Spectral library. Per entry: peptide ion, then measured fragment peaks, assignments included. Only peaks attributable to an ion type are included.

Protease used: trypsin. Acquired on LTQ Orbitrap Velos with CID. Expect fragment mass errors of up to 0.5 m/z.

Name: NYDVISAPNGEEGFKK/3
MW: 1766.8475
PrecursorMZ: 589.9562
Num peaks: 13
250.08 8 a2+
278.08 6 b2+
393.20 4 b3+
475.23 2 b4-NH3+
492.22 7 b4+
503.48 6 y9++
538.97 5 y10++
581.02 12 b11++
582.40 18 y11++
605.29 2 b5+
639.07 36 y12++
688.59 21 y13++
746.15 100 y14++
Probability correct: 0.99

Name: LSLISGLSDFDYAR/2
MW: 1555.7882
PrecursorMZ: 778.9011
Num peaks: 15
314.14 10 b3+
496.39 20 b5-H2O+
524.22 14 y4+
666.48 18 b7-H2O+
671.48 16 y5+
684.57 18 b7+
722.49 21 y13++
753.55 11 b8-H2O+
873.43 100 y7+
874.46 35 y7+ M+1
1043.58 60 y9+
1044.67 24 y9+ M+1
1130.56 97 y10+
1131.68 64 y10+ M+1
1243.67 19 y11+
Probability correct: 0.99

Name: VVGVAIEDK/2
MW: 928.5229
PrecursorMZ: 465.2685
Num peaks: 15
171.08 14 a2+
199.07 17 b2+
256.09 2 b3+
262.17 2 y2+
355.19 9 b4+
391.21 4 y3+
426.33 4 b5+
504.26 6 y4+
575.32 22 y5+
576.28 3 y5+ M+1
668.42 2 b7+
674.48 2 y6+
731.45 100 y7+
732.42 18 y7+ M+1
830.52 4 y8+
Probability correct: 0.99

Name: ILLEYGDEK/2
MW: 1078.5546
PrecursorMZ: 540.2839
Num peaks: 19
199.10 13 a2+
227.10 18 b2+
276.10 5 y2+
340.23 4 b3+
427.26 6 y7++
448.16 6 y4+
469.36 8 b4+
531.53 15 prec-H2O++
611.29 15 y5+
612.34 3 y5+ M+1
740.34 22 y6+
741.33 4 y6+ M+1
804.43 6 b7+
805.43 2 b7+ M+1
853.41 100 y7+
854.39 29 y7+ M+1
933.48 2 b8+
966.52 5 y8+
967.59 2 y8+ M+1
Probability correct: 0.99

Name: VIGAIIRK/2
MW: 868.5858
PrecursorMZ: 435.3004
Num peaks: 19
185.12 25 a2+
213.13 12 b2+
270.15 4 b3+
303.20 3 y2+
313.29 4 a4+
329.32 38 y6++
341.21 7 b4+
385.87 22 y7++
398.38 2 y3-H2O+
416.37 15 y3+
454.32 3 b5+
511.46 3 y4-H2O+
529.49 16 y4+
530.43 6 y4+ M+1
600.53 6 y5+
657.51 100 y6+
658.50 24 y6+ M+1
723.57 5 b7+
770.64 3 y7+
Probability correct: 0.99